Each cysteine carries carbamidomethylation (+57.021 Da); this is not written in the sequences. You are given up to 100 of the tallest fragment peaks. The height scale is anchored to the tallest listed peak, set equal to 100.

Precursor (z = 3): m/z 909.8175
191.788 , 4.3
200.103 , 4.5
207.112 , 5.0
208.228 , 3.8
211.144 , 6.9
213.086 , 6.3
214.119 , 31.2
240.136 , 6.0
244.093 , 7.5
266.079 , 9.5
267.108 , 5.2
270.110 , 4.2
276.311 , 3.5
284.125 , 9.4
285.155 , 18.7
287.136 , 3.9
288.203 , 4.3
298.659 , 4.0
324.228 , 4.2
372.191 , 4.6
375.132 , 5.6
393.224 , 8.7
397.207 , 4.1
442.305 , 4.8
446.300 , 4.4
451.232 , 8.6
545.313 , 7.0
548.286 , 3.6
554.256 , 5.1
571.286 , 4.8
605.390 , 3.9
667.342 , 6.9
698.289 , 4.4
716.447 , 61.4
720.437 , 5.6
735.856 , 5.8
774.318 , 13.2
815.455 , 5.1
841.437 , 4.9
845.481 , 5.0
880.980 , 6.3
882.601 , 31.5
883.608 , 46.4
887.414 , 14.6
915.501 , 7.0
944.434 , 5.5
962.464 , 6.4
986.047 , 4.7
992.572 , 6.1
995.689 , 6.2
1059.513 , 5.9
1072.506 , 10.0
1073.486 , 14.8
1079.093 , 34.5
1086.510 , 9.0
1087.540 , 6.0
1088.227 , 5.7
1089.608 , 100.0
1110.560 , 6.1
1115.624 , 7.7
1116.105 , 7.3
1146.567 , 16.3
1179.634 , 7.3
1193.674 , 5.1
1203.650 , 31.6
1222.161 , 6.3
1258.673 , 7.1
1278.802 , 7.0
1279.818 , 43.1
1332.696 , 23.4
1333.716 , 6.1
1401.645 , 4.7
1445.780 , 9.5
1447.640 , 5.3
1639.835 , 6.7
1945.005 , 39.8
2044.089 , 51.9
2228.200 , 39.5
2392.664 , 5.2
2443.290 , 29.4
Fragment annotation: 393.224 = y3 +AFR, 716.447 = y6 +PLI, 845.481 = y7 +E, 992.572 = y8 +F, 1089.608 = y9 +P, 545.313 = y9^2+, 1203.650 = y10 +N, 1332.696 = y11 +E, 1445.780 = y12 +L, 915.501 = y16^2+, 1945.005 = y17 +D, 2044.089 = y18 +V, 1079.093 = y19^2+ +L, 2228.200 = y20 +A, 2443.290 = y22 +SQ, 1222.161 = y22^2+, 214.119 = b2 +VN, 285.155 = b3 +A, 372.191 = b4 +S, 571.286 = b6 +QA, 554.256 = b6-NH3, 667.342 = b7-NH3, 200.103 = int QA, 211.144 = int PL, 244.093 = int EN, 287.136 = int ASQ, 324.228 = int PLI
Top hit: VNASQALVDAANKLENPFEPLIAFR
Estimated probability: 99%
Close rivals: none
Mods: none
Monoisotopic mass: 2726.4392 Da
Precursor mass error: -3.1 ppm
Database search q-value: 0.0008
Protein match: N-alpha-acetyltransferase 40 (NEMVEDRAFT_v1g233638, A7SV95)
Location: 10-34
Measured neutral mass: 2726.431 Da
Order not shown by the fragments: V1-N2, A10-K13, P20-I22, A23-R25

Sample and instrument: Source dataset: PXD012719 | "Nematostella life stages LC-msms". Organism(s): Nematostella vectensis. Digested with trypsin. Spectra from Q Exactive. Multiply charged fragments may be listed at their singly charged m/z, since the data were charge-deconvoluted.